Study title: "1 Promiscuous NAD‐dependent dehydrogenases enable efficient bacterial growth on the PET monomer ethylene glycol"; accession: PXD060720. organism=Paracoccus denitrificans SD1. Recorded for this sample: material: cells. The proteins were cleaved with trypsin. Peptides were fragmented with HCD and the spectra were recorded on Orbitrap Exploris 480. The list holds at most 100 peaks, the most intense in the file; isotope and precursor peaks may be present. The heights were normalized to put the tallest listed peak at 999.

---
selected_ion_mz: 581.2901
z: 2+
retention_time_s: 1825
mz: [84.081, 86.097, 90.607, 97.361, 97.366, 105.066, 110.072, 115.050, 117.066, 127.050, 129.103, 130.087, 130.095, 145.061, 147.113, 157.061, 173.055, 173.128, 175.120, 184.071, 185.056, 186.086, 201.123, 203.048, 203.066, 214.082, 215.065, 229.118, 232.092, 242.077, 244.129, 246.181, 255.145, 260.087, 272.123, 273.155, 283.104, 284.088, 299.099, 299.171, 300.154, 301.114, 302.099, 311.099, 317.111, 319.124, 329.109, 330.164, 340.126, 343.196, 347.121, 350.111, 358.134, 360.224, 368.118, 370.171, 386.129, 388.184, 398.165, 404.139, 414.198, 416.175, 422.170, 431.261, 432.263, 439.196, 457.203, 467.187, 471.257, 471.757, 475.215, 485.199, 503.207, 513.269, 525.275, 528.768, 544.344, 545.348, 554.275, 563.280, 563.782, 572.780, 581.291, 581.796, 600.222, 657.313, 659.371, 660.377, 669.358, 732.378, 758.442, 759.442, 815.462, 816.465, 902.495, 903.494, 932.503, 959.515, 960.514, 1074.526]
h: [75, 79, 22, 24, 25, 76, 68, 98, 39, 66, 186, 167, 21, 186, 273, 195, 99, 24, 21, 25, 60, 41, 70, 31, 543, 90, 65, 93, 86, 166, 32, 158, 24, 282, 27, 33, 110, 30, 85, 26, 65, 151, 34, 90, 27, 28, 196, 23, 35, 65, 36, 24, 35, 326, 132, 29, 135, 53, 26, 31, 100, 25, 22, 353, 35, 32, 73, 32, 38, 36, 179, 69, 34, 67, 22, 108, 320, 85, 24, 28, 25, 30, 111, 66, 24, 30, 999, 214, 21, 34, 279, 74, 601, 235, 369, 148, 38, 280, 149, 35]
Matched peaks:
147.113 → y1
246.181 → y2
360.224 → y3
431.261 → y4
544.344 → y5
659.371 → y6
758.442 → y7
815.462 → y8
902.495 → y9
959.515 → y10
203.066 → b2
260.087 → b3
347.121 → b4
404.139 → b5
503.207 → b6
129.103 → y1-H2O
130.087 → y1-NH3
343.196 → y3-NH3
471.257 → y10-H2O²⁺
528.768 → y11-H2O²⁺
185.056 → b2-H2O
242.077 → b3-H2O
329.109 → b4-H2O
386.129 → b5-H2O
485.199 → b6-H2O
600.222 → b7-H2O
232.092 → a3
319.124 → a4
475.215 → a6
572.780 → precursor-NH3²⁺
581.291 → precursor²⁺
117.066 → internal GS-CO
127.050 → internal GS-H2O
145.061 → internal GS
173.055 → internal DG
186.086 → internal AN
201.123 → internal DL-CO
229.118 → internal DL
244.129 → internal SGV
272.123 → internal GVD
299.171 → internal LAN
300.154 → internal DLA
317.111 → internal DGSG
414.198 → internal DLAN
84.081 → immonium K-NH3
86.097 → immonium L/I
432.263 → y4 13C
471.757 → y10-H2O²⁺ 13C
545.348 → y5 13C
581.796 → precursor²⁺ 13C
660.377 → y6 13C
759.442 → y7 13C
816.465 → y8 13C
903.494 → y9 13C
960.514 → y10 13C
ID: SDGSGVDLANVK
Estimated confidence: 99%
Mods: none | Elemental formula: C47H80N14O20 | Calculated monoisotopic mass: 1160.5673 Da | Precursor mass error: -1.4 ppm | Matched intensity: 80% | Neutral mass: 1160.566 Da